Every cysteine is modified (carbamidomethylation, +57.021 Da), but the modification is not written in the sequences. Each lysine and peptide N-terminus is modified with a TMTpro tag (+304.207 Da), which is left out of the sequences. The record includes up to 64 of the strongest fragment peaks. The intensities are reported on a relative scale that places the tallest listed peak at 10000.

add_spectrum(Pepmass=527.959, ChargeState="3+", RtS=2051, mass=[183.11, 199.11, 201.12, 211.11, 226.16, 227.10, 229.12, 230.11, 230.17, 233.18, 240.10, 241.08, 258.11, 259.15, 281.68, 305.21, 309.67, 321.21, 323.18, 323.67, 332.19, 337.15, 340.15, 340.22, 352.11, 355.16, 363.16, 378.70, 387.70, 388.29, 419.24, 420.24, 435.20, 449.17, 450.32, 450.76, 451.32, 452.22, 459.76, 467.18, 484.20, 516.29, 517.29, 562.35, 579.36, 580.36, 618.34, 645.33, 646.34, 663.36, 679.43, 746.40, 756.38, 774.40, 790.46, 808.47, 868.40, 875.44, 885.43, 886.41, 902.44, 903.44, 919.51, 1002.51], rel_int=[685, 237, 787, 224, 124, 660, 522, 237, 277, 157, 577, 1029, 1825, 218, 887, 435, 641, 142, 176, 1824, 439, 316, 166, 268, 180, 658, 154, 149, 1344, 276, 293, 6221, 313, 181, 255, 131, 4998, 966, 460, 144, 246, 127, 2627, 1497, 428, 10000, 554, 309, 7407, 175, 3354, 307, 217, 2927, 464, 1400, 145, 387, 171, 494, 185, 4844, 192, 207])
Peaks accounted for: 451.32 -> y1 +K, 226.16 -> y1²⁺, 580.36 -> y2 +E, 679.43 -> y3 +V, 340.22 -> y3²⁺, 808.47 -> y4 +E, 420.24 -> b1 +D, 517.29 -> b2 +P, 646.34 -> b3 +E, 774.40 -> b4 +Q, 903.44 -> b5 +E, 1002.51 -> b6 +V, 562.35 -> y2-H2O, 281.68 -> y2-H2O²⁺, 790.46 -> y4-H2O, 919.51 -> y5-NH3, 459.76 -> y5-H2O²⁺, 756.38 -> b4-H2O, 885.43 -> b5-H2O, 886.41 -> b5-NH3, 618.34 -> a3, 746.40 -> a4, 875.44 -> a5, 199.11 -> int. PE-CO, 201.12 -> int. EV-CO, 211.11 -> int. EV-H2O, 227.10 -> int. PE, 229.12 -> int. EV, 230.11 -> int. EQ-CO, 240.10 -> int. EQ-H2O, 258.11 -> int. EQ, 337.15 -> int. PEQ-H2O, 355.16 -> int. PEQ, 484.20 -> int. PEQE, 305.21 -> whole tag
Best match: DPEQEVEK
Chance of being right: 99%
Could also be: none close
Chemical formula: C56[13C]14H114N12[15N]4O24; Monoisotopic mass: 1580.8543 Da; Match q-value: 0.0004; Protein match: Serrate RNA effector molecule homolog (Srrt, Q99MR6)

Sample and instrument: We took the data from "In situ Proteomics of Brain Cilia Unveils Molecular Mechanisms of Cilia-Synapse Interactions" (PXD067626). Organism of origin: Mus musculus. Conditions of this sample: extract: streptavidin-enriched biotinylated proteins; fraction: fraction 1. Proteins were cut into peptides with trypsin. Fragmentation technique: HCD.